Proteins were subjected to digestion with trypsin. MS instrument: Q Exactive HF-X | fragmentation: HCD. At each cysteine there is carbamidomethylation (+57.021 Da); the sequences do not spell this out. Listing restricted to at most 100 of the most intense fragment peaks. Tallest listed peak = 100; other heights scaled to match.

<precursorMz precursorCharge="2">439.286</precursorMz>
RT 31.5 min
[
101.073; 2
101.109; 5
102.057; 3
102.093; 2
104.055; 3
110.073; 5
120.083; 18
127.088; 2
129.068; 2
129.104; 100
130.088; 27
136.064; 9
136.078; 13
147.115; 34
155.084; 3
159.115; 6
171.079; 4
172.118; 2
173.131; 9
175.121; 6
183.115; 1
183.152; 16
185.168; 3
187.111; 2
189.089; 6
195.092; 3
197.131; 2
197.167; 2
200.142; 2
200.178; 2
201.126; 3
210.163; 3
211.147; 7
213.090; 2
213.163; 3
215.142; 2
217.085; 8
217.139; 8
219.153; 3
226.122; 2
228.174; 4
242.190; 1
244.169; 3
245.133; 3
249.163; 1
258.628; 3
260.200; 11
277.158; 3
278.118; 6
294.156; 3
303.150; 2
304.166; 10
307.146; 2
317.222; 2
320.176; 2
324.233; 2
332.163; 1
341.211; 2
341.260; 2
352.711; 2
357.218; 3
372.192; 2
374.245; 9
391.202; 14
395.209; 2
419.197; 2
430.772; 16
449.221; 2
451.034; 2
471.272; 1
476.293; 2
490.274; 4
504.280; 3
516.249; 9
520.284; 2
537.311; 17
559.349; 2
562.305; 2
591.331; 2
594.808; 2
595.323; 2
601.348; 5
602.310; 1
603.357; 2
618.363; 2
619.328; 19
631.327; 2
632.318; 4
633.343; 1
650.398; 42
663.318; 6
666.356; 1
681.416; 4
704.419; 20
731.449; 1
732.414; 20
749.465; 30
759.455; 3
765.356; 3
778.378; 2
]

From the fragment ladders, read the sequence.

Precursor m/z 439.286, charge 2+, neutral mass 876.557 Da.

Stepping through the y ions from the C-terminus, beginning from water plus a proton (19.018):
y1 147.115: +128.097 = K
y2 260.200: +113.085 = L/I
y3 374.245: +114.045 = N
y4 537.311: +163.066 = Y
y5 650.398: +113.087 = L/I
y6 749.465: +99.067 = V
MH+ - last y ion: 128.10 = K

b ladder (N-terminus first), start = proton (1.007):
b2 228.174: +227.167 = a gap that fits K + V (order open)
b3 341.260: +113.086 = L/I
b? 731.449: +390.189 = a stretch of undetermined residues
Last b -> MH+ - H2O (whole peptide): 128.11 = K

Spectrum assigned to KVIYNLK (calc. 876.543 Da). The ladders do not distinguish L from I.

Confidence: near certain, 99%
Matched peaks:
  101.11 a1
  129.10 y1-H2O
  130.09 y1-NH3
  136.08 immonium Y
  147.12 y1
  200.18 a2
  210.16 b2-H2O
  211.15 b2-NH3
  228.17 b2
  242.19 y2-H2O
  260.20 y2
  324.23 b3-NH3
  341.26 b3
  357.22 y3-NH3
  374.25 y3
  391.20 internal IYN
  430.77 precursor-NH3++
  490.27 internal VIYN
  520.28 y4-NH3
  537.31 y4
  601.35 b5-NH3
  650.40 y5
  731.45 b6
  749.47 y6